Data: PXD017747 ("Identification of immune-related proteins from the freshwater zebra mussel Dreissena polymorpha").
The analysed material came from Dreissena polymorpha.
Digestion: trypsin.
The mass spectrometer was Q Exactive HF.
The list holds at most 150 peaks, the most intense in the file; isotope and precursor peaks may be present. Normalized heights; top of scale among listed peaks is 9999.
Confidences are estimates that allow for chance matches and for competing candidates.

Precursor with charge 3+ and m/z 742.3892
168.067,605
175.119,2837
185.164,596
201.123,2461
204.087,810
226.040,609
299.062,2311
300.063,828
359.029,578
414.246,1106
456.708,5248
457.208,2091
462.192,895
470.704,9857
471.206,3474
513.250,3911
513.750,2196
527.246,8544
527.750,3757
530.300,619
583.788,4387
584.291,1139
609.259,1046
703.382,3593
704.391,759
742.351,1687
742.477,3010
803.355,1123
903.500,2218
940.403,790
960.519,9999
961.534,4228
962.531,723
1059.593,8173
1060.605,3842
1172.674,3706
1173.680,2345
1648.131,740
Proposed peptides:
1. DLNHEHGHLLVGSLSQQGKR	0.90
Mods: none; Calculated mass: 2224.1461 Da; Precursor mass error: -0.2 ppm; Matched intensity: 70%; Bond coverage: 8 of 19; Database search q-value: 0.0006; Precursor neutral mass: 2224.146 Da
Peak annotations:
- 175.119: y(1)
- 201.123: a(2)
- 462.192: b(8)-NH3(2+)
- 470.704: b(8)(2+)
- 471.206: b(8)(2+) 13C
- 527.246: b(9)(2+)
- 527.750: b(9)(2+) 13C
- 530.300: y(10)(2+)
- 583.788: b(10)(2+)
- 584.291: b(10)(2+) 13C
- 609.259: b(5)
- 703.382: y(6)
- 704.391: y(6) 13C
- 903.500: y(8)
- 940.403: b(8)
- 960.519: y(9)
- 1059.593: y(10)
- 1060.605: y(10) 13C
- 1172.674: y(11)
- 1173.680: y(11) 13C